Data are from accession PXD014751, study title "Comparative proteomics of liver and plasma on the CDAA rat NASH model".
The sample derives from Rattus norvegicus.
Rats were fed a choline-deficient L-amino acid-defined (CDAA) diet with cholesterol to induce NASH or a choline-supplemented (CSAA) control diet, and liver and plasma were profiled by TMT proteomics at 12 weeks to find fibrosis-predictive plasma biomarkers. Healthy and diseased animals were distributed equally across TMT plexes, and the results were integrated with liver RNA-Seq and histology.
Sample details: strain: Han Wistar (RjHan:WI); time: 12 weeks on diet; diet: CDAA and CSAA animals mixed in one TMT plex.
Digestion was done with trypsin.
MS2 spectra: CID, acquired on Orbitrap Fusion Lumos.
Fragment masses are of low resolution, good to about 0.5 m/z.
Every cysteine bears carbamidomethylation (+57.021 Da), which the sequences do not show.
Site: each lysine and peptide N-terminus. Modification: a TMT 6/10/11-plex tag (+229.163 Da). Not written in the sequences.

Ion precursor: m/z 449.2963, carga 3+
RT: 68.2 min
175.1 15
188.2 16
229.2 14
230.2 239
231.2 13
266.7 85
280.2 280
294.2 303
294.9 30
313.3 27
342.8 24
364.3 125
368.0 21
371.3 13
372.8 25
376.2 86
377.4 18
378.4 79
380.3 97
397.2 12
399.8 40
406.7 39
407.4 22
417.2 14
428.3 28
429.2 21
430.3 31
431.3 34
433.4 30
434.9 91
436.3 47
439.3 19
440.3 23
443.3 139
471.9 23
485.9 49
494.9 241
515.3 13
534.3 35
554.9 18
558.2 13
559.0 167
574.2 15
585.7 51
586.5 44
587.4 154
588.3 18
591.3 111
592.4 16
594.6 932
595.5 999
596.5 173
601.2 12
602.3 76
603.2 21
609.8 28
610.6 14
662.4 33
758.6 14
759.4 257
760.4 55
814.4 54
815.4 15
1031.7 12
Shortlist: {"KPAGSAK": "99%"}
Formula: C52[13C]12H111N12[15N]3O15
Theoretical neutral mass: 1344.8698 Da
Bond coverage: 5 of 6
Observed mass: 1344.867 Da
Residues whose order the peaks leave open: S5-A6
Fragment assignments: 294.2 b1^2; 342.8 b2^2; 376.2 y1; 377.4 y1+i; 378.4 b3^2; 380.3 y6^2; 406.7 b4^2; 430.3 y2-NH3; 443.3 prec-H2O^3; 485.9 b6^2; 534.3 y3; 587.4 b1; 588.3 b1+i; 591.3 y4; 592.4 y4+i; 662.4 y5; 759.4 y6; 760.4 y6+i